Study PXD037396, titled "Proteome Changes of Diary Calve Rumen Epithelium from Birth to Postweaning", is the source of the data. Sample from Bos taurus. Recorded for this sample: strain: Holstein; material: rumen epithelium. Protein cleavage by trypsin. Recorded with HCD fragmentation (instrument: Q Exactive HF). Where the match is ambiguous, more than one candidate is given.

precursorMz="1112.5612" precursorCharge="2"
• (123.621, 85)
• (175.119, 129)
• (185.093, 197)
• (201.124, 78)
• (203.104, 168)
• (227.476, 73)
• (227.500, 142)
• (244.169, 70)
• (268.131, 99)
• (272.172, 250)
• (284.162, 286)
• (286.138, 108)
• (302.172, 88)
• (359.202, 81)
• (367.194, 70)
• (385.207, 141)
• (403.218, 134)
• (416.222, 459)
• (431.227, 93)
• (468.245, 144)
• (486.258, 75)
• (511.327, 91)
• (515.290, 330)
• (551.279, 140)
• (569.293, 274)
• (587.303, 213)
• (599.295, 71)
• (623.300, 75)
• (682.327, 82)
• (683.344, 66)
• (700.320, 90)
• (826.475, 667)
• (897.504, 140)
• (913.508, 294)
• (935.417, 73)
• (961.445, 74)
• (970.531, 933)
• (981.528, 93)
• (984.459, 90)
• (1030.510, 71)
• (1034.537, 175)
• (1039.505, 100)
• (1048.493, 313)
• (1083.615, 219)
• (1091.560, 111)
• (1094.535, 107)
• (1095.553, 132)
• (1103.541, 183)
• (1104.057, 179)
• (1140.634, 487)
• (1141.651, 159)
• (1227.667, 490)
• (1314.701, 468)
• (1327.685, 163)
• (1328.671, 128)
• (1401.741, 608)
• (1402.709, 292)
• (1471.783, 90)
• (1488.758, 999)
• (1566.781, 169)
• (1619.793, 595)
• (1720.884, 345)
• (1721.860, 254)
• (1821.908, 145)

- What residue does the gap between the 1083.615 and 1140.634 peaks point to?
  The spacing comes out at 57.019. That corresponds to glycine (G), residue mass 57.021.

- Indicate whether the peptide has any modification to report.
  No, none.

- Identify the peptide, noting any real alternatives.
  1) TTVTTTMSSSSGLGSPTIVGSPR | 99%

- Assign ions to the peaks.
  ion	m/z
y1	175.12
y2	272.17
y3	359.20
y4	416.22
y5	515.29
y8	826.48
y9	913.51
y10	970.53
y11	1083.62
y12	1140.63
y13	1227.67
y14	1314.70
y15	1401.74
y16	1488.76
y17	1619.79
y18	1720.88
y19	1821.91
b2	203.10
b3	302.17
b4	403.22
b2-18	185.09
b3-18	284.16
b4-18	385.21
b5-18	486.26
b6-18	587.30
p-18^2	1103.54
p-17^2	1104.06
int. TV	201.12
int. SPT-18	268.13
int. SPT	286.14